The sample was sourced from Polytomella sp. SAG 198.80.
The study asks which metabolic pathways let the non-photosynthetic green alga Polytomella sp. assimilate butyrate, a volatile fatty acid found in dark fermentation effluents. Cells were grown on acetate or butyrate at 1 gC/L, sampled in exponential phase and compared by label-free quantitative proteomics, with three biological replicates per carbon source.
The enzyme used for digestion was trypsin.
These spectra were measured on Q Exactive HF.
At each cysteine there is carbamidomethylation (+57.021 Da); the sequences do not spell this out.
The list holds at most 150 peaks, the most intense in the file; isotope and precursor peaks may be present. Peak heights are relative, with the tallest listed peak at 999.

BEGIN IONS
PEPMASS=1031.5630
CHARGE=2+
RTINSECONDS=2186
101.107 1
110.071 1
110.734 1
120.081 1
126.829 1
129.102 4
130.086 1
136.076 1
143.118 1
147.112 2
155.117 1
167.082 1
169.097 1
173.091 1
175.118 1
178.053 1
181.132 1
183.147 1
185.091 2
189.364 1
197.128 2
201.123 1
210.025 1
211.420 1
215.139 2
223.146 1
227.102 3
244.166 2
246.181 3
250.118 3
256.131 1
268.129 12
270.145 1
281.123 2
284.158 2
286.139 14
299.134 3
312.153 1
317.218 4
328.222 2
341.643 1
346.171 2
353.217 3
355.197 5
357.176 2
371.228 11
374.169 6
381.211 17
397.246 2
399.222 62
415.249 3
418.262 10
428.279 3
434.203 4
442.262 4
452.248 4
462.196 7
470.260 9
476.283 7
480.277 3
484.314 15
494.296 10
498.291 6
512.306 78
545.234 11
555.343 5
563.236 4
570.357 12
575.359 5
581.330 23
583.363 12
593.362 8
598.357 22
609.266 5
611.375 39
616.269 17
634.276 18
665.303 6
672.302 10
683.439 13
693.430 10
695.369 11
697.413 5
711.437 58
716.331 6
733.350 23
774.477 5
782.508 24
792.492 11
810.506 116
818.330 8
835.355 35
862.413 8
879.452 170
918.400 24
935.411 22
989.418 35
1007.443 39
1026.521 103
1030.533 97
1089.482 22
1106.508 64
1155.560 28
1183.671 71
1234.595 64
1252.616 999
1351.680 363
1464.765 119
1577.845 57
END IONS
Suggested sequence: KAPSTLIVPEFPSNYTAVK (0.99)
Modified residues: none; Matched intensity: 81%; Cleavages seen: 13 of 18; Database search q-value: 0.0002; Precursor neutral mass: 2061.111 Da
Assignments:
- 147.112: y1
- 246.181: y2
- 317.218: y3
- 418.262: y4
- 581.330: y5
- 695.369: y6
- 879.452: y8
- 1026.521: y9
- 1155.560: y10
- 1252.616: y11
- 1351.680: y12
- 1464.765: y13
- 1577.845: y14
- 598.357: b6
- 711.437: b7
- 810.506: b8
- 1183.671: b11
- 129.102: y1-18
- 130.086: y1-17
- 1234.595: y11-18
- 693.430: b7-18
- 792.492: b8-18
- 101.107: a1
- 570.357: a6
- 683.439: a7
- 782.508: a8
- 167.082: internal-PS-18
- 169.097: internal-AP
- 173.091: internal-TA
- 185.091: internal-PS
- 197.128: internal-VP
- 215.139: internal-TL
- 227.102: internal-PE
- 268.129: internal-PST-18
- 281.123: internal-PSN-18
- 286.139: internal-PST
- 299.134: internal-PSN
- 328.222: internal-TLI
- 357.176: internal-APST
- 374.169: internal-PEF
- 399.222: internal-PSTL
- 462.196: internal-PSNY
- 512.306: internal-PSTLI
- 611.375: internal-PSTLIV
- 634.276: internal-PSNYTA
- 120.081: imm F
- 136.076: imm Y